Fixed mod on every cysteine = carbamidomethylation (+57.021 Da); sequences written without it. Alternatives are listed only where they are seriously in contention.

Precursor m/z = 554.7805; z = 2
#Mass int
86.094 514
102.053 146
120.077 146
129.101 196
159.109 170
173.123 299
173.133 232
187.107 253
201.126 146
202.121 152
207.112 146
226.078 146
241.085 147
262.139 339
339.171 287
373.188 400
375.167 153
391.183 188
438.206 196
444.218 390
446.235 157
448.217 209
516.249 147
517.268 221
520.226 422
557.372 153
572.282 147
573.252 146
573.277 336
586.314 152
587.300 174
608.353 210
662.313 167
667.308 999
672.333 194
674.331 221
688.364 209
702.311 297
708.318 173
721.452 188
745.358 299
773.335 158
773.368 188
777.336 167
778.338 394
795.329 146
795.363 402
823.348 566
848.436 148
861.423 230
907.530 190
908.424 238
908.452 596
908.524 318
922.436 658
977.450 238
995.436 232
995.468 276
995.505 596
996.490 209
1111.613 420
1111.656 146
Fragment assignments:
m/z 86.094: immonium L/I
m/z 129.101: y1-H2O+
m/z 201.126: b2+
m/z 262.139: y2+
m/z 391.183: y3+
m/z 520.226: y4+
m/z 777.336: y6-H2O+
m/z 778.338: y6-NH3+
m/z 795.363: y6+
m/z 908.424: y7+
m/z 977.450: y8-H2O+
m/z 995.468: y8+
Putative peptide: LSLQFEEDK 99%
Molecular formula: C49H77N11O18; Calculated monoisotopic mass: 1107.5448 Da; Cleavages seen: 6 of 8; Order taken from the database: Q4-F5, D8-K9

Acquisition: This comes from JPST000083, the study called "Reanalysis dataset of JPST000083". Sample: Homo sapiens. Deep proteome profiling of a human induced pluripotent stem cell line by single-shot LC-MS/MS on a two-meter monolithic silica C18 capillary column without prefractionation. there are no experimental groups. Conditions of this sample: strain: 414C2 induced pluripotent stem cell line; material: cells. Proteins were cut into peptides with trypsin. The instrument was TripleTOF 5600.